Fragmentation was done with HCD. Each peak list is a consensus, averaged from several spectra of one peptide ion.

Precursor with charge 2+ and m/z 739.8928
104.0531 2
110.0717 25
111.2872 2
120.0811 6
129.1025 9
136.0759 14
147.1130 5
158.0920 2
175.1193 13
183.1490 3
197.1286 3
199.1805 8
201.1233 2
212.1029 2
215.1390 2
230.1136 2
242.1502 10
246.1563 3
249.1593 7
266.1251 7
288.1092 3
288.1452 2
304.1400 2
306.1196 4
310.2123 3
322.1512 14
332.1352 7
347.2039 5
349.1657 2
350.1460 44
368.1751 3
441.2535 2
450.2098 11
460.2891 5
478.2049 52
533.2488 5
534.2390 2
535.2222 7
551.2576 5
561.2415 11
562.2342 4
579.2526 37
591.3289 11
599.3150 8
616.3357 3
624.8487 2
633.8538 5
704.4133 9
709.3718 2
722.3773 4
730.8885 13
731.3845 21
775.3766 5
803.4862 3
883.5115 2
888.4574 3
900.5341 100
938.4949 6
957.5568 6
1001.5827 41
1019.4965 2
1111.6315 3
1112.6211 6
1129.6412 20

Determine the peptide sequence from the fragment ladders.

With a charge of 2+, the precursor at m/z 739.8928 amounts to 1477.771 Da as a neutral molecule.

y series (read from the C-terminus; start 19.018, water plus a proton):
y1 175.1193: +156.1015 = R
y2 246.1563: +71.0370 = A
y3 347.2039: +101.0476 = T
y4 460.2891: +113.0852 = L/I
y5 591.3289: +131.0398 = M
y6 704.4133: +113.0844 = L/I
y7 803.4862: +99.0729 = V
y8 900.5341: +97.0479 = P
y9 1001.5827: +101.0486 = T
y10 1129.6412: +128.0585 = Q
Last y ion to MH+: 349.14 = a gap, perhaps W + Y

b ladder, read from the N-terminal end, beginning with a proton (1.007):
b? 350.1460: +349.1387 = a gap, perhaps W + Y
b? 478.2049: +128.0589 = Q
b? 579.2526: +101.0477 = T
b? 775.3766: +196.1240 = a gap, perhaps P + V
b? 888.4574: +113.0808 = L/I
b? 1019.4965: +131.0391 = M

Reading, N- to C-terminus: <349.1387>QTPVLMLTAR (unresolved stretches are given as masses). L = Leu or Ile.

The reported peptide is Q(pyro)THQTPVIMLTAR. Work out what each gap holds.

349.1387 Da is Q(pyro)TH, whose residues add up to 349.139.
Total: 1477.771 Da calculated, 1477.771 Da from the precursor.

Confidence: near certain, 99%
Ion assignments: 900.5341 y8, 478.2049 b4, 350.1460 b3, 1001.5827 y9, 579.2526 b5, 110.0717 imm. H, 731.3845 prec-NH3²⁺, 1129.6412 y10, 322.1512 a3, 730.8885 prec-H2O²⁺, 175.1193 y1, 591.3289 y5, 450.2098 a4, 561.2415 b5-H2O, 704.4133 y6, 266.1251 HQ internal, 332.1352 b3-H2O, 1112.6211 y10-NH3, 347.2039 y3, 460.2891 y4, 633.8538 y11²⁺, 551.2576 a5, 775.3766 b7, 803.4862 y7, 1111.6315 y10-H2O, 888.4574 b8, 197.1286 PV internal, 246.1563 y2, 310.2123 PVI internal, 230.1136 QT internal, 624.8487 y11-H2O²⁺, 158.0920 y1-NH3, 1019.4965 b9, 215.1390 LT internal, 104.0531 imm. M, 883.5115 y8-NH3, 212.1029 QT-H2O internal, 441.2535 PVIM internal